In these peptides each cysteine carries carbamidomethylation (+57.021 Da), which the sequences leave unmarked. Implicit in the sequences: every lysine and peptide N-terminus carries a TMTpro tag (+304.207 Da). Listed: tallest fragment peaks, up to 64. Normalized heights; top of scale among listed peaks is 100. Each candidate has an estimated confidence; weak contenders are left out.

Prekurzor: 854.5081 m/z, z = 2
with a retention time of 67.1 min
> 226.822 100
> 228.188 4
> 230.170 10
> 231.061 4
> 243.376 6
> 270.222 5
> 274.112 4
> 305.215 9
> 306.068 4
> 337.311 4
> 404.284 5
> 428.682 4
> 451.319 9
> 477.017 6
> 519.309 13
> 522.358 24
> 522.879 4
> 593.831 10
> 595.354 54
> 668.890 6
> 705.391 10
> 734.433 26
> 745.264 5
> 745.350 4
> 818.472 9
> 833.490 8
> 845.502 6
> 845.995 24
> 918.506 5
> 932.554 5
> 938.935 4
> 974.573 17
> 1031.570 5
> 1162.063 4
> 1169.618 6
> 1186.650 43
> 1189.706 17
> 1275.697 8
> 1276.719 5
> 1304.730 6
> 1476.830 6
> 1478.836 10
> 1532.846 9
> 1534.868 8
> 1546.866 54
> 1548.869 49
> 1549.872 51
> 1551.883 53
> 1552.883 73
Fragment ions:
451.32  y1 +K
522.36  y2 +A
734.43  y4 +PD
1189.71  y7 +WLR
595.35  y7(2+)
1304.73  y8 +D
404.28  b1 +V
519.31  b2 +D
705.39  b3 +W
818.47  b4 +L
974.57  b5 +R
1186.65  b7 +PD
593.83  b7(2+)
1169.62  b7-17
845.50  precursor-18(2+)
846.00  precursor-17(2+)
305.22  whole tag
What it could be: {"VDWLRPDAK": "99%"}
Mods: only the fixed ones; Mass error: +3.0 ppm; Bond coverage: 7 of 8; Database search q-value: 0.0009; Source protein: S-adenosylmethionine synthase (metK, Q6MPK2); Protein's organism: Bdellovibrio bacteriovorus; Observed mass: 1707.002 Da

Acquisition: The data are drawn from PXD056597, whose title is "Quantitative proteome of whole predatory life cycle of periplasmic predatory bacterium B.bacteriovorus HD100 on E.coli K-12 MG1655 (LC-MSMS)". Species of origin: Bdellovibrio bacteriovorus HD100. Sample conditions: strain: HD100 and K-12 MG1655; material: cell pellet; genotype: wild type; medium: Ca/HEPES buffer. Enzymatic digestion was performed using trypsin. Recorded on Orbitrap Fusion Lumos.